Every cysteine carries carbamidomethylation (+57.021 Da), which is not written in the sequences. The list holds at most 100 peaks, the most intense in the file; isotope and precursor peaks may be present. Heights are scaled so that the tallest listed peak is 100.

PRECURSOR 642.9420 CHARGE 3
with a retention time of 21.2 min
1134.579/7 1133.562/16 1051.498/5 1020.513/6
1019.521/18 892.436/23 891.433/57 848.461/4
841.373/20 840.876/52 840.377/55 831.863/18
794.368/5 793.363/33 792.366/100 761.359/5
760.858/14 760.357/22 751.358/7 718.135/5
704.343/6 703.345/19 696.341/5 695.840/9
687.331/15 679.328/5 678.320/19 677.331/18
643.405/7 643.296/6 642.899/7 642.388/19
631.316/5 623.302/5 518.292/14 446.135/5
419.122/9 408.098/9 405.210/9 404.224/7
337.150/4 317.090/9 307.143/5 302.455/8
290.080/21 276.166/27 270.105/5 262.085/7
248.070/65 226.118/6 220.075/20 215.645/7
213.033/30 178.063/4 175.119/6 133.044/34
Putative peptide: SCCEEQNKVNCLQ[Deamidated]TR
Match confidence: fairly confident
Alternative assignments: none close
PTMs: deamidation on Q13
Calculated monoisotopic mass: 1925.8030 Da
Explained intensity: 78%
Bonds covered: 13 of 14
Protein: Afamin (AFM, P43652)
Position in protein: 191-205
Organism: Homo sapiens
Observed mass: 1925.804 Da
Fragment matches: [(133.044, "imm. C(cam)"), (175.119, "y1"), (220.075, "a2"), (248.070, "b2"), (262.085, "internal-CE-CO"), (276.166, "y2"), (290.080, "internal-CE"), (405.210, "y3"), (408.098, "b3"), (419.122, "internal-CEE"), (518.292, "y4"), (631.316, "y10^2"), (678.320, "y5"), (679.328, "y5 13C"), (687.331, "y11-NH3^2"), (695.840, "y11^2"), (696.341, "y11^2 13C"), (751.358, "y12-H2O^2"), (760.357, "y12^2"), (760.858, "y12^2 13C"), (761.359, "y12^2 13C2"), (792.366, "y6"), (793.363, "y6 13C"), (794.368, "y6 13C2"), (831.863, "y13-NH3^2"), (840.377, "y13^2"), (840.876, "y13^2 13C"), (841.373, "y13^2 13C2"), (891.433, "y7"), (892.436, "y7 13C"), (1019.521, "y8"), (1133.562, "y9")]

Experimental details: The sample was prepared from Homo sapiens. Sample conditions: material: depleted plasma; treatment: adalimumab; clinical group: axial spondyloarthritis, non-responder. Proteolysis was carried out with trypsin. Instrument used: Q Exactive HF.